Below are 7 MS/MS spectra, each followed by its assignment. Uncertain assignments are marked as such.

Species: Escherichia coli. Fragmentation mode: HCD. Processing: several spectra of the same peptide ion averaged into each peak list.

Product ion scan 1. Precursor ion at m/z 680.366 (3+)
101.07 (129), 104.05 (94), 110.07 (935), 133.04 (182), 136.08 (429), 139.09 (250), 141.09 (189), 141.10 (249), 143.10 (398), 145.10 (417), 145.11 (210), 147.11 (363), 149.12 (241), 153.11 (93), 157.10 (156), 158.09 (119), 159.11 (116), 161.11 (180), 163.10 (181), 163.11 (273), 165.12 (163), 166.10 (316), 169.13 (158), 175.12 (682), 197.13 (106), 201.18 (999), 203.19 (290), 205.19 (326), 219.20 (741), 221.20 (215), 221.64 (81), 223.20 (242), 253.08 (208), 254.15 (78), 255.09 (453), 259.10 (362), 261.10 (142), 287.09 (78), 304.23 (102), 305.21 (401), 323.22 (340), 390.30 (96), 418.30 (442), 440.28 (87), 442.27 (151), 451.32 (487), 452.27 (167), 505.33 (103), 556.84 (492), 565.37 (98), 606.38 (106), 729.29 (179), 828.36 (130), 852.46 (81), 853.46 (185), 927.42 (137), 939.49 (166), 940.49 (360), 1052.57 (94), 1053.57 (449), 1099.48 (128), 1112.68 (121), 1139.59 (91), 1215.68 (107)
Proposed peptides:
1. [iTRAQ8plex]-LRPVAVGDVVC[Carbamidomethyl]C[Carbamidomethyl]YAR, probability 90%
Interpreted peaks:
101.07 129 ?
104.05 94 ?
110.07 935 ?
133.04 182 imm. C(cam)
136.08 429 imm. Y
139.09 250 ?
141.09 189 ?
141.10 249 ?
143.10 398 ?
145.10 417 ?
145.11 210 ?
147.11 363 ?
149.12 241 ?
153.11 93 ?
157.10 156 ?
158.09 119 y1-NH3
159.11 116 ?
161.11 180 ?
163.10 181 ?
163.11 273 ?
165.12 163 ?
166.10 316 ?
169.13 158 ?
175.12 682 y1
197.13 106 ?
201.18 999 ?
203.19 290 ?
205.19 326 ?
219.20 741 ?
221.20 215 ?
221.64 81 ?
223.20 242 ?
253.08 208 ?
254.15 78 ?
255.09 453 ?
259.10 362 ?
261.10 142 ?
287.09 78 ?
304.23 102 ?
305.21 401 cleaved tag
323.22 340 ?
390.30 96 a1
418.30 442 b1
440.28 87 ?
442.27 151 ?
451.32 487 ?
452.27 167 ?
505.33 103 ?
556.84 492 b8++
565.37 98 ?
606.38 106 b9++
729.29 179 y5
828.36 130 y6
852.46 81 ?
853.46 185 ?
927.42 137 y7
939.49 166 ?
940.49 360 ?
1052.57 94 ?
1053.57 449 ?
1099.48 128 y9
1112.68 121 b8
1139.59 91 ?
1215.68 107 ?

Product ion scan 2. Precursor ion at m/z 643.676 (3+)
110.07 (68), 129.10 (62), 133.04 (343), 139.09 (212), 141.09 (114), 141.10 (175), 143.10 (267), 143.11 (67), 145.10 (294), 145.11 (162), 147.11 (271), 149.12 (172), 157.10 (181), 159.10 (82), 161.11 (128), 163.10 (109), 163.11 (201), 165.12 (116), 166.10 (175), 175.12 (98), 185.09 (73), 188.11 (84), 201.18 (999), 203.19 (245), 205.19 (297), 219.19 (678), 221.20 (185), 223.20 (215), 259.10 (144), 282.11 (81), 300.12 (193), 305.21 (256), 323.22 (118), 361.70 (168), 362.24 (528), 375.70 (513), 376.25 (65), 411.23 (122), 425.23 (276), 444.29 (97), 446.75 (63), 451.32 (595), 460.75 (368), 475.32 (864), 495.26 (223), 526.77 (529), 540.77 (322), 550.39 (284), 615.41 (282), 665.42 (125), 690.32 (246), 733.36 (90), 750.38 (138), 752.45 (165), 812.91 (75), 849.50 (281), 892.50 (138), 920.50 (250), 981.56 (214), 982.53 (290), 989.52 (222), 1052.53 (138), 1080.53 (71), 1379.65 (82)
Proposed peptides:
1. [iTRAQ8plex]-RC[Carbamidomethyl]EVAC[Carbamidomethyl]PSDVK[iTRAQ8plex], probability 99%
Interpreted peaks:
110.07 68 ?
129.10 62 ?
133.04 343 imm. C(cam)
139.09 212 ?
141.09 114 ?
141.10 175 ?
143.10 267 ?
143.11 67 ?
145.10 294 ?
145.11 162 ?
147.11 271 ?
149.12 172 ?
157.10 181 ?
159.10 82 ?
161.11 128 ?
163.10 109 ?
163.11 201 ?
165.12 116 ?
166.10 175 ?
175.12 98 ?
185.09 73 ?
188.11 84 ?
201.18 999 ?
203.19 245 ?
205.19 297 ?
219.19 678 ?
221.20 185 ?
223.20 215 ?
259.10 144 ?
282.11 81 PSD-H2O internal
300.12 193 PSD internal
305.21 256 cleaved tag
323.22 118 ?
361.70 168 ?
362.24 528 ?
375.70 513 b3++
376.25 65 ?
411.23 122 ?
425.23 276 b4++
444.29 97 ?
446.75 63 ?
451.32 595 y1
460.75 368 b5++
475.32 864 ?
495.26 223 ?
526.77 529 ?
540.77 322 b6++
550.39 284 y2
615.41 282 ?
665.42 125 y3
690.32 246 b9++
733.36 90 b3-NH3
750.38 138 ?
752.45 165 y4
812.91 75 ?
849.50 281 y5
892.50 138 a5
920.50 250 b5
981.56 214 ?
982.53 290 ?
989.52 222 ?
1052.53 138 a6
1080.53 71 b6
1379.65 82 b9

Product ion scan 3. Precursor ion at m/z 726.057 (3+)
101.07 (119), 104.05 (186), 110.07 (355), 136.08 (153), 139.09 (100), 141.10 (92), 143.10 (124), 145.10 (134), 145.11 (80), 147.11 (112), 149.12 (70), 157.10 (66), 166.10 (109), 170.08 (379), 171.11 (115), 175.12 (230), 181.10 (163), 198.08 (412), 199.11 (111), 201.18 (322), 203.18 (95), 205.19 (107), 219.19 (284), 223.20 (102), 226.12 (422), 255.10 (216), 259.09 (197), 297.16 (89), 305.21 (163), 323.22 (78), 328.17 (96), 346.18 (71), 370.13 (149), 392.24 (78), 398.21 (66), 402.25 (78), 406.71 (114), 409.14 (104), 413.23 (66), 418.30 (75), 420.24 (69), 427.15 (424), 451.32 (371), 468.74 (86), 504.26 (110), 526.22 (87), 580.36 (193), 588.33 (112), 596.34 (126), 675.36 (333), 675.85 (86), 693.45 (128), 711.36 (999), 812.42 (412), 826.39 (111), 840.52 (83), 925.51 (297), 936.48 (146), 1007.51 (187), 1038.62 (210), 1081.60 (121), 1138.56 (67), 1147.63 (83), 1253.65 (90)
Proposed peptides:
1. [iTRAQ8plex]-SGFDPQAMPTFLEK[iTRAQ8plex], probability 99%
Interpreted peaks:
101.07 119 imm. Q
104.05 186 imm. M
110.07 355 ?
136.08 153 ?
139.09 100 ?
141.10 92 ?
143.10 124 ?
145.10 134 ?
145.11 80 ?
147.11 112 ?
149.12 70 ?
157.10 66 ?
166.10 109 ?
170.08 379 ?
171.11 115 ?
175.12 230 ?
181.10 163 ?
198.08 412 ?
199.11 111 ?
201.18 322 ?
203.18 95 ?
205.19 107 ?
219.19 284 ?
223.20 102 ?
226.12 422 ?
255.10 216 ?
259.09 197 ?
297.16 89 PQA internal
305.21 163 cleaved tag
323.22 78 ?
328.17 96 PTF-H2O internal
346.18 71 PTF internal
370.13 149 ?
392.24 78 b1
398.21 66 ?
402.25 78 ?
406.71 114 ?
409.14 104 ?
413.23 66 ?
418.30 75 ?
420.24 69 ?
427.15 424 ?
451.32 371 y1
468.74 86 ?
504.26 110 ?
526.22 87 ?
580.36 193 y2
588.33 112 ?
596.34 126 b3
675.36 333 ?
675.85 86 ?
693.45 128 y3
711.36 999 b4
812.42 412 ?
826.39 111 ?
840.52 83 y4
925.51 297 ?
936.48 146 b6
1007.51 187 b7
1038.62 210 y6
1081.60 121 ?
1138.56 67 b8
1147.63 83 ?
1253.65 90 ?

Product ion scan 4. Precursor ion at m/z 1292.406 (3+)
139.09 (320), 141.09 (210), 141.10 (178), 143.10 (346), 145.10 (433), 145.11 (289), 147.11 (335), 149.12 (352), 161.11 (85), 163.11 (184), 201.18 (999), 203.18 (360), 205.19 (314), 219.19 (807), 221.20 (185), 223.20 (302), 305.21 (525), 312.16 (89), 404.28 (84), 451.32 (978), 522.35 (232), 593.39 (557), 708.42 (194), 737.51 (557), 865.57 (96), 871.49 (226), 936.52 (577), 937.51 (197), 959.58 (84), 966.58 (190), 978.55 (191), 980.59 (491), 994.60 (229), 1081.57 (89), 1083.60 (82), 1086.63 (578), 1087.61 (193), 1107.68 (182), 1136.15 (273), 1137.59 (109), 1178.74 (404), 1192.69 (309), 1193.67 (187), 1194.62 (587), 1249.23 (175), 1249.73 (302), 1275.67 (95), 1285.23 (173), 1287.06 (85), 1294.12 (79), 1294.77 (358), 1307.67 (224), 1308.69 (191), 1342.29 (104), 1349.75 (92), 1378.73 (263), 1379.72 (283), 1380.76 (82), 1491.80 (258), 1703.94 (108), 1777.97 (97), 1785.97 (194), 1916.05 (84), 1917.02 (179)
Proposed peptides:
1. [iTRAQ8plex]-K[iTRAQ8plex]GAELAN[Deamidated]SFK[iTRAQ8plex]PDVIIALGGGSPMDAAK[iTRAQ8plex], probability 99%
Interpreted peaks:
139.09 320 ?
141.09 210 ?
141.10 178 ?
143.10 346 ?
145.10 433 ?
145.11 289 ?
147.11 335 ?
149.12 352 ?
161.11 85 ?
163.11 184 ?
201.18 999 ?
203.18 360 ?
205.19 314 ?
219.19 807 ?
221.20 185 ?
223.20 302 ?
305.21 525 cleaved tag
312.16 89 PDV internal
404.28 84 ?
451.32 978 y1
522.35 232 y2
593.39 557 y3
708.42 194 y4
737.51 557 b1
865.57 96 b3
871.49 226 ?
936.52 577 y6
937.51 197 y6 M+1
959.58 84 ?
966.58 190 ?
978.55 191 ?
980.59 491 b10++
994.60 229 b4
1081.57 89 ?
1083.60 82 ?
1086.63 578 b12++
1087.61 193 ?
1107.68 182 b5
1136.15 273 b13++
1137.59 109 y9
1178.74 404 b6
1192.69 309 b14++
1193.67 187 ?
1194.62 587 y10
1249.23 175 b15++
1249.73 302 b15++ M+1
1275.67 95 ?
1285.23 173 ?
1287.06 85 ?
1294.12 79 ?
1294.77 358 ?
1307.67 224 y11
1308.69 191 y11 M+1
1342.29 104 ?
1349.75 92 ?
1378.73 263 y12
1379.72 283 y12 M+1
1380.76 82 b8
1491.80 258 y13
1703.94 108 y15
1777.97 97 ?
1785.97 194 ?
1916.05 84 y17
1917.02 179 ?

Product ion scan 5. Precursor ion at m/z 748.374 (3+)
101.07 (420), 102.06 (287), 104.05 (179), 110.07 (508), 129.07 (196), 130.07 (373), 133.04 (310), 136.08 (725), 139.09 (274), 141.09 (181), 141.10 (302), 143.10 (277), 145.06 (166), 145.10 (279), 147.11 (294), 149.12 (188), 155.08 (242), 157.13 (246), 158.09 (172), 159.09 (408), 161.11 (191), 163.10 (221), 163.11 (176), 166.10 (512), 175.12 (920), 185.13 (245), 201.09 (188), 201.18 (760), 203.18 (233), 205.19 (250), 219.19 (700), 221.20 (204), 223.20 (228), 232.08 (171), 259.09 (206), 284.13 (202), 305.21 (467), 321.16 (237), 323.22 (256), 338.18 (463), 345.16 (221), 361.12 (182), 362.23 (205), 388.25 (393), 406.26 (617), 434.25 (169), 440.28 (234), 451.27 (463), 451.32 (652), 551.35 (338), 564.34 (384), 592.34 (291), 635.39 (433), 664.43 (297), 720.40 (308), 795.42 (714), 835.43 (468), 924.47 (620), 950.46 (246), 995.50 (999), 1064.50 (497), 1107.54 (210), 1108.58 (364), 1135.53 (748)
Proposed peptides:
1. [iTRAQ8plex]-TWQDN[Deamidated]GGALAEC[Carbamidomethyl]AILYR, probability 99%
Interpreted peaks:
101.07 420 imm. Q
102.06 287 imm. E
104.05 179 ?
110.07 508 ?
129.07 196 GA internal
130.07 373 ?
133.04 310 imm. C(cam)
136.08 725 imm. Y
139.09 274 ?
141.09 181 ?
141.10 302 ?
143.10 277 ?
145.06 166 ?
145.10 279 ?
147.11 294 ?
149.12 188 ?
155.08 242 ?
157.13 246 AL-CO internal
158.09 172 y1-NH3
159.09 408 imm. W
161.11 191 ?
163.10 221 ?
163.11 176 ?
166.10 512 ?
175.12 920 y1
185.13 245 AL internal
201.09 188 AE internal
201.18 760 ?
203.18 233 ?
205.19 250 ?
219.19 700 ?
221.20 204 ?
223.20 228 ?
232.08 171 C[Carbamidomethyl]A internal
259.09 206 ?
284.13 202 ?
305.21 467 cleaved tag
321.16 237 y2-NH3
323.22 256 ?
338.18 463 y2
345.16 221 C[Carbamidomethyl]AI internal
361.12 182 AEC[Carbamidomethyl] internal
362.23 205 ?
388.25 393 ?
406.26 617 b1
434.25 169 y3-NH3
440.28 234 ?
451.27 463 y3
451.32 652 ?
551.35 338 ?
564.34 384 ?
592.34 291 b2
635.39 433 y5
664.43 297 ?
720.40 308 b3
795.42 714 y6
835.43 468 b4
924.47 620 y7
950.46 246 b5
995.50 999 y8
1064.50 497 b7
1107.54 210 a8
1108.58 364 y9
1135.53 748 b8

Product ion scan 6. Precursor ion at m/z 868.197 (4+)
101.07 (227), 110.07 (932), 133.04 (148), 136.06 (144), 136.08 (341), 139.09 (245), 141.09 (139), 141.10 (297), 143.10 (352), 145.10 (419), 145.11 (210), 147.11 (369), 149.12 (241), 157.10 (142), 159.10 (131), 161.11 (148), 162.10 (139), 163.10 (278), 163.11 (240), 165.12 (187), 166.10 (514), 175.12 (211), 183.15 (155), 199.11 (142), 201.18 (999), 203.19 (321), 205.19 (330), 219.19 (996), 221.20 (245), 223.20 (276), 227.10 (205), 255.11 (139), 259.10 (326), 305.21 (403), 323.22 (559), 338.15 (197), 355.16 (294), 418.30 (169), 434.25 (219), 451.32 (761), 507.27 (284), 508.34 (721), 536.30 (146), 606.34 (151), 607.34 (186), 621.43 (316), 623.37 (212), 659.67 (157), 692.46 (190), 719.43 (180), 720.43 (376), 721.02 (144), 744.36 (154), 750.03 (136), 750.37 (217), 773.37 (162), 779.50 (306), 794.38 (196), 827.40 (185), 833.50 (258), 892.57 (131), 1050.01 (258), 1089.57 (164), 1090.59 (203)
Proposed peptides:
1. [iTRAQ8plex]-Q[Gln->pyro-Glu]AYGQALAMYHGQTYQIAPEQPLGDK[iTRAQ8plex], probability 60%
Interpreted peaks:
101.07 227 imm. Q
110.07 932 imm. H
133.04 148 ?
136.06 144 ?
136.08 341 imm. Y
139.09 245 ?
141.09 139 ?
141.10 297 ?
143.10 352 ?
145.10 419 ?
145.11 210 ?
147.11 369 ?
149.12 241 ?
157.10 142 ?
159.10 131 ?
161.11 148 ?
162.10 139 ?
163.10 278 ?
163.11 240 ?
165.12 187 ?
166.10 514 ?
175.12 211 ?
183.15 155 ?
199.11 142 ?
201.18 999 ?
203.19 321 ?
205.19 330 ?
219.19 996 ?
221.20 245 ?
223.20 276 ?
227.10 205 ?
255.11 139 ?
259.10 326 ?
305.21 403 cleaved tag
323.22 559 ?
338.15 197 ?
355.16 294 ?
418.30 169 ?
434.25 219 ?
451.32 761 y1
507.27 284 ?
508.34 721 ?
536.30 146 ?
606.34 151 y3-NH3
607.34 186 ?
621.43 316 ?
623.37 212 y3
659.67 157 ?
692.46 190 ?
719.43 180 y4-NH3
720.43 376 ?
721.02 144 ?
744.36 154 ?
750.03 136 ?
750.37 217 ?
773.37 162 ?
779.50 306 ?
794.38 196 ?
827.40 185 ?
833.50 258 y5
892.57 131 ?
1050.01 258 b16++
1089.57 164 ?
1090.59 203 b8

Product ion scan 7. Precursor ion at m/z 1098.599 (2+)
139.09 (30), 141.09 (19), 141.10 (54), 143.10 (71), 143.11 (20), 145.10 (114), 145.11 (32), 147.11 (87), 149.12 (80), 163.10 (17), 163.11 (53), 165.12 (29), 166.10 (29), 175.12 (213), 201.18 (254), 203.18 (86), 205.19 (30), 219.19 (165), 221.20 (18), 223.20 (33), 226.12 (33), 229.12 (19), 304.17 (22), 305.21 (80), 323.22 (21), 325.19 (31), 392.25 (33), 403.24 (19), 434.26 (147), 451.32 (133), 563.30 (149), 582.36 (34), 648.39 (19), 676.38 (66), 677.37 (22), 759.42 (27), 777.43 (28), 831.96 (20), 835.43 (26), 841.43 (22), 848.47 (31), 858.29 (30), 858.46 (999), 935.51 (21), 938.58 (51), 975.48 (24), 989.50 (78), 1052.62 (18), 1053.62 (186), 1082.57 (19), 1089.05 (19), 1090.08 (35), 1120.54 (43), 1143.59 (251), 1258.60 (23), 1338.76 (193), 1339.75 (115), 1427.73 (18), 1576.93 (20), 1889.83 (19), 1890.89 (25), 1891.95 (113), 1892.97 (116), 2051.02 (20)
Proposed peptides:
1. [iTRAQ8plex]-SK[iTRAQ8plex]NN[Deamidated]GIDPQVMVER, probability 99%
Interpreted peaks:
139.09 30 ?
141.09 19 ?
141.10 54 ?
143.10 71 ?
143.11 20 ?
145.10 114 ?
145.11 32 ?
147.11 87 ?
149.12 80 ?
163.10 17 ?
163.11 53 ?
165.12 29 ?
166.10 29 ?
175.12 213 y1
201.18 254 ?
203.18 86 ?
205.19 30 ?
219.19 165 ?
221.20 18 ?
223.20 33 ?
226.12 33 PQ internal
229.12 19 ID internal
304.17 22 y2
305.21 80 cleaved tag
323.22 21 ?
325.19 31 PQV internal
392.25 33 b1
403.24 19 y3
434.26 147 ?
451.32 133 ?
563.30 149 y10-H2O++
582.36 34 ?
648.39 19 ?
676.38 66 ?
677.37 22 ?
759.42 27 ?
777.43 28 ?
831.96 20 b10++
835.43 26 ?
841.43 22 y7-NH3
848.47 31 ?
858.29 30 ?
858.46 999 y7
935.51 21 ?
938.58 51 b3
975.48 24 ?
989.50 78 ?
1052.62 18 ?
1053.62 186 b4
1082.57 19 ?
1089.05 19 ?
1090.08 35 prec-NH3++
1120.54 43 ?
1143.59 251 y10
1258.60 23 y11
1338.76 193 b7
1339.75 115 b7 M+1
1427.73 18 ?
1576.93 20 ?
1889.83 19 ?
1890.89 25 ?
1891.95 113 ?
1892.97 116 b12
2051.02 20 ?